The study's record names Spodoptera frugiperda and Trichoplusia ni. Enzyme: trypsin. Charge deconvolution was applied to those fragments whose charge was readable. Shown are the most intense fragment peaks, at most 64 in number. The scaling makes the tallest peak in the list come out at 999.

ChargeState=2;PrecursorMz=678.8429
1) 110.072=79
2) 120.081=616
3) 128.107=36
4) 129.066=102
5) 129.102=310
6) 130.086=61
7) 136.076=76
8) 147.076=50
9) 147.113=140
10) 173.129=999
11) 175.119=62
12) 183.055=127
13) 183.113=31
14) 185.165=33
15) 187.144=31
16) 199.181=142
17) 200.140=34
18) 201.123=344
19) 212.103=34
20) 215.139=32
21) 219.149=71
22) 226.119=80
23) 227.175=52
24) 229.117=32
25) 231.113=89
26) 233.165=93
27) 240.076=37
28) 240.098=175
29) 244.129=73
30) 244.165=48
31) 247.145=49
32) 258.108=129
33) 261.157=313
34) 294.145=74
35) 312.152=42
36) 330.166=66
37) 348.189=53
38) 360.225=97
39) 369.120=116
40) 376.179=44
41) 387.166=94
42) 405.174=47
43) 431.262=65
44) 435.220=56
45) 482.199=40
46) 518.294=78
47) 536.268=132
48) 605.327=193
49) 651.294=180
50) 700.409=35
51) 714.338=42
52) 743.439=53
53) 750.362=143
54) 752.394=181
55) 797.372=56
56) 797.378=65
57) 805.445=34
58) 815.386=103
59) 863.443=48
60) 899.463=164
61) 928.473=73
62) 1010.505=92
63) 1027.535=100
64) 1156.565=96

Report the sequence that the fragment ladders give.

The precursor ion at m/z 678.8429 carries charge 2+, so its neutral mass is 1355.671 Da.

y ladder from the C-terminus, baseline water + proton = 19.018:
y1 147.113: +128.095 = K
y2 261.157: +114.044 = N
y3 360.225: +99.068 = V
y4 431.262: +71.037 = A
y5 518.294: +87.032 = S
y6 605.327: +87.033 = S
y7 752.394: +147.067 = F
y8 899.463: +147.069 = F
y10 1156.565: +257.102 = possibly A + W, or C(+57.02) + P, or E + Q
Delta mass, final y ion to intact peptide (MH+): 200.11 = possibly L/I + S, or T + V

b series read N-terminus first; origin at a proton (1.007):
b2 201.123: +200.116 = possibly L/I + S, or T + V
b3 330.166: +129.043 = E

Given the precursor mass, the b ion at 330.166 and the y ion at 899.463 break bonds that are 128.06 apart: Q

Together the steps give (200.116 Da)EQFFSSAVNK, with each open stretch written as its mass.

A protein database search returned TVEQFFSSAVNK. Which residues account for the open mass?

TV weighs 200.116, for the gap of 200.116.
Whole peptide: calculated 1355.672 Da, measured 1355.671.

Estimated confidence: firm, 99%
Marked peaks: 120.08 = imm. F; 129.10 = y1-H2O; 130.09 = y1-NH3; 147.11 = y1; 173.13 = a2; 183.11 = b2-H2O; 201.12 = b2; 229.12 = internal-VE; 240.10 = internal-EQ-H2O; 244.13 = y2-NH3; 258.11 = internal-EQ; 261.16 = y2; 312.15 = b3-H2O; 330.17 = b3; 360.23 = y3; 387.17 = internal-EQF-H2O; 405.17 = internal-EQF; 431.26 = y4; 518.29 = y5; 605.33 = y6; 752.39 = y7; 899.46 = y8; 1010.51 = y9-NH3; 1156.57 = y10